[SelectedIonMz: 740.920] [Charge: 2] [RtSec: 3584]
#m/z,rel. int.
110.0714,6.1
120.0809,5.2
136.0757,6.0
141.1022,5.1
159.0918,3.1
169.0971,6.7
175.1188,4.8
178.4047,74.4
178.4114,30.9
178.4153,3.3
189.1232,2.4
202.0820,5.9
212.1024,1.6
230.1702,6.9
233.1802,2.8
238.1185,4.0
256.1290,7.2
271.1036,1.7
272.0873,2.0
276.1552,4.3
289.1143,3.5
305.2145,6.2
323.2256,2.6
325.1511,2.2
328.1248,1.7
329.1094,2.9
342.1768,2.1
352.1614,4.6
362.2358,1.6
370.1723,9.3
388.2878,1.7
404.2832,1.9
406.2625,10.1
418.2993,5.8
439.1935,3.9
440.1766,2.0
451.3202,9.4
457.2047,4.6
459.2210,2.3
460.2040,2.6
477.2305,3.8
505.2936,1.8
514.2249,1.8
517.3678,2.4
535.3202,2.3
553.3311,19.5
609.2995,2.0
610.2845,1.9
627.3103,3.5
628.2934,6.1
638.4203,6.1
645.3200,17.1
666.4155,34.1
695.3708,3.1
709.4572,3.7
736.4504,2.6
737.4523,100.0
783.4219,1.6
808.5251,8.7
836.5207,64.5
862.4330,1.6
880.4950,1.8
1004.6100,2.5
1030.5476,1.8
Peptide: [+304.2071]-TFIAVPASNSGL 99%
Formula: C61[13C]7H110N14[15N]2O20; Calculated mass: 1479.8258 Da; Intensity explained: 63%; Backbone bonds with an ion: 8 of 11; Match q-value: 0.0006; Source protein: Nuclear RNA export factor 1 (NXF1, Q9UBU9); Residues: 516-527; Species: Homo sapiens
Explained peaks:
y2+: 189.1232
y3+: 276.1552
y5+: 477.2305
y7+: 645.3200
b1+: 406.2625
b2+: 553.3311
b3+: 666.4155
b4+: 737.4523
b5+: 836.5207
b7+: 1004.6100
y5-H2O+: 459.2210
y5-NH3+: 460.2040
y7-H2O+: 627.3103
y7-NH3+: 628.2934
b2-H2O+: 535.3202
a3+: 638.4203
a4+: 709.4572
a5+: 808.5251
int(PA-CO): 141.1022
int(PA): 169.0971
int(SN): 202.0820
int(PAS-H2O): 238.1185
int(PAS): 256.1290
int(SNS-H2O): 271.1036
int(SNS): 289.1143
int(PASN): 370.1723
int(PASNS): 457.2047
int(PASNSG): 514.2249
imm(F): 120.0809
intact tag: 305.2145

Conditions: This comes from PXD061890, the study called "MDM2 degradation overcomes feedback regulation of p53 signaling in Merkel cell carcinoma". Organism: Homo sapiens. Digestion enzyme: trypsin. Mass spectrometer: Orbitrap Fusion Lumos. Fragmentation method: HCD.